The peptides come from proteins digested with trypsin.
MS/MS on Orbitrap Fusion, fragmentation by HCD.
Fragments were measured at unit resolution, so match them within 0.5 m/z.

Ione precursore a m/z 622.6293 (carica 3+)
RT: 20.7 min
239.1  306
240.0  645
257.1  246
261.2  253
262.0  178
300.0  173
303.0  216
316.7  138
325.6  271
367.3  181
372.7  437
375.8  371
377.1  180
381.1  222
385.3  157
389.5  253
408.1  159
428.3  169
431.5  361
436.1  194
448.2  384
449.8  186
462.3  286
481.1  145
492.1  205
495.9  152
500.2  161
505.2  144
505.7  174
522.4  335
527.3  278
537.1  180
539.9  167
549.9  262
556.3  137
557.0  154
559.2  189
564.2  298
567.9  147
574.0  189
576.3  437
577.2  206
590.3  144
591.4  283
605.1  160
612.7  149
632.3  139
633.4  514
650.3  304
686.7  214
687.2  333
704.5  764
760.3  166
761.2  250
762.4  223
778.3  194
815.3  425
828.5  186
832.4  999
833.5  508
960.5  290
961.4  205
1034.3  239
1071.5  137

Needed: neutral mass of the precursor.
Take the m/z, subtract 1.00728, multiply what remains by 3, and you get 1864.866 Da.

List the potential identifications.
QQHQQQQQQQQWSR (0.99)

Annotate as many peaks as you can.
mz,ion
832.4,y(6)
704.5,y(5)
833.5,y(6)+i
576.3,y(4)
815.3,y(6)-NH3
448.2,y(3)
522.4,b(4)
650.3,b(5)
960.5,y(7)
257.1,b(2)
577.2,y(4)+i
961.4,y(7)+i
778.3,b(6)
559.2,y(4)-NH3
377.1,b(3)-NH3
760.3,b(6)-H2O
505.2,b(4)-NH3
632.3,b(5)-H2O
1071.5,y(8)-NH3

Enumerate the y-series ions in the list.
y3, y4, y5, y6 and y7.

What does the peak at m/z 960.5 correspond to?
For m/z 960.5, the assignment is y(7): the last 7 residues (QQQQWSR), charge 1+.

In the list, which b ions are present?
b2, b4, b5 and b6.